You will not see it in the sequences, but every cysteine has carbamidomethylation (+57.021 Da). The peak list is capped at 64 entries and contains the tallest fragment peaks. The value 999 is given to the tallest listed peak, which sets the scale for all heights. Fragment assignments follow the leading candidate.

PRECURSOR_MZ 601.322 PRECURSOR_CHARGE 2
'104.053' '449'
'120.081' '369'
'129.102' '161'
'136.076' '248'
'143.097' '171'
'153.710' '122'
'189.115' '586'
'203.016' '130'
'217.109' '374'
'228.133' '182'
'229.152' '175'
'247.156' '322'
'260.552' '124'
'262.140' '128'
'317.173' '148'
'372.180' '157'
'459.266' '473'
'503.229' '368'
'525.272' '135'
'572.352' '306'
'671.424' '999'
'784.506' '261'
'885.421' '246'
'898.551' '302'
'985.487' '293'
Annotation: y6 671.42, y4 459.27, Imm-M 104.05, y5 572.35, y9 898.55, y7 784.51, internal GGI 228.13
Best match: MGDGGIVIGNLR (probable, 90%)
Molecular formula: C50H88N16O16S | Monoisotopic mass: 1200.6285 Da | Intensity explained: 41% | Backbone bonds with an ion: 5 of 11 | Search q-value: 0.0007 | Order not shown by the fragments: M1-D3, G9-R12

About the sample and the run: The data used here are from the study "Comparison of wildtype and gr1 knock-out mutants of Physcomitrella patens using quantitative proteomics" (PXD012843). Organism(s): Physcomitrium patens. Experimental condition: material: protonema; treatment: high light; time: 1 h; mixed genotypes: wild type background (plastid roGFP2 sensor line) and gr1 knockout. For digestion, trypsin was used. Instrument used: Q Exactive. Fragmentation used: HCD.